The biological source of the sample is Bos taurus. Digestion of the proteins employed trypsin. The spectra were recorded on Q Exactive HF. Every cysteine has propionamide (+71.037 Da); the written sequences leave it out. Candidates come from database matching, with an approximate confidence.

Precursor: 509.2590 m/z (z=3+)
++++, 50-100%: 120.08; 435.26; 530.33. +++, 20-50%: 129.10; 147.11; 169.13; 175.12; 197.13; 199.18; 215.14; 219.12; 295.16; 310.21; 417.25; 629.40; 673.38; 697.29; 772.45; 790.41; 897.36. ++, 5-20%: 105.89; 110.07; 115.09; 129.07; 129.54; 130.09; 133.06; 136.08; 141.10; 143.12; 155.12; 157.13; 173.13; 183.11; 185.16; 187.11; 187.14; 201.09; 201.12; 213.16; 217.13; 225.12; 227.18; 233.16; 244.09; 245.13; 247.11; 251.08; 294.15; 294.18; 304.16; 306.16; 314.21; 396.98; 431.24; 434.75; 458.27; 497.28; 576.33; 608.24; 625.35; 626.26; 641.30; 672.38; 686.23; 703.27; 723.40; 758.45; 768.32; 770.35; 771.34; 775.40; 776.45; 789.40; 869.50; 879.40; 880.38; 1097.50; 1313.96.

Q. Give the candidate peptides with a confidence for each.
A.
  SNHTDAAAEVLLER: firm, 99%

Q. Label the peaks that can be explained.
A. 175.12 y1, 304.16 y2, 417.25 y3, 530.33 y4, 629.40 y5, 758.45 y6, 626.26 b6, 697.29 b7, 768.32 b8, 897.36 b9, 608.24 b6-H2O, 110.07 imm. H

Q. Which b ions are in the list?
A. b6, b7, b8 and b9.